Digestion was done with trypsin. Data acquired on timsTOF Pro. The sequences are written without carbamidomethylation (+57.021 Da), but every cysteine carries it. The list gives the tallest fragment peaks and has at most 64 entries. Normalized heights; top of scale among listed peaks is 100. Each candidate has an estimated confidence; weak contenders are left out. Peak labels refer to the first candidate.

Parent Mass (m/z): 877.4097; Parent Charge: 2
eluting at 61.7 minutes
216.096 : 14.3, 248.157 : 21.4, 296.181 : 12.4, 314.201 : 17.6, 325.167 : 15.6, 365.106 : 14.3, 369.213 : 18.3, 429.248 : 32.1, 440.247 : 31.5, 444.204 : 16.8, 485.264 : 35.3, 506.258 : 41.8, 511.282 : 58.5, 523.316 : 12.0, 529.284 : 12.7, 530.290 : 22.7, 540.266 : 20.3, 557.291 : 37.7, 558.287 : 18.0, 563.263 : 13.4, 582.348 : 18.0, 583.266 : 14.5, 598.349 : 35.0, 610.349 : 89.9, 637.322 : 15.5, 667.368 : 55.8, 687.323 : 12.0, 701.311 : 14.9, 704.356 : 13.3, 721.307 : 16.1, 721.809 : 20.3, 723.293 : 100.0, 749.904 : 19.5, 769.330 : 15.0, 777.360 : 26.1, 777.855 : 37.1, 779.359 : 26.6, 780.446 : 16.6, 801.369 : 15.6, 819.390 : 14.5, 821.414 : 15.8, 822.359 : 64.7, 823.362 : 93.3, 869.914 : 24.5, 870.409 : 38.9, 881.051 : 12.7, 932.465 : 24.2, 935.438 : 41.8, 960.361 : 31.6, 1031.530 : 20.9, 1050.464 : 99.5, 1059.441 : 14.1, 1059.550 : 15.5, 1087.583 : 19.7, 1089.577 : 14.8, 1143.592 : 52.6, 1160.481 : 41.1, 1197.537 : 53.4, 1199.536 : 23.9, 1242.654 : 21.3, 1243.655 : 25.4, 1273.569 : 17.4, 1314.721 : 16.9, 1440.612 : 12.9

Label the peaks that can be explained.
248.157	y(2)
314.201	b(3)
540.266	b(5)-NH3
557.291	b(5)
563.263	y(5)
687.323	b(6)-NH3
704.356	b(6)
723.293	y(6)
777.360	y(13)²⁺
777.855	y(13)²⁺+i
801.369	b(7)-H2O
819.390	b(7)
822.359	y(7)
932.465	b(8)
935.438	y(8)
1031.530	b(9)
1050.464	y(9)
1197.537	y(10)
1440.612	y(12)

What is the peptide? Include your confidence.
SLINEFDLVCDAETK
Match probability: 0.99
Lower-ranked matches: n/a
Another precursor seems to contribute: SPAIAAVGPIEQLPDFK, charge 2, m/z 876.97; its peaks: b(4) 369.213, b(5) 440.247, y(4) 506.258, b(6) 511.282, b(7) 610.349, b(8) 667.368, y(10) 1143.592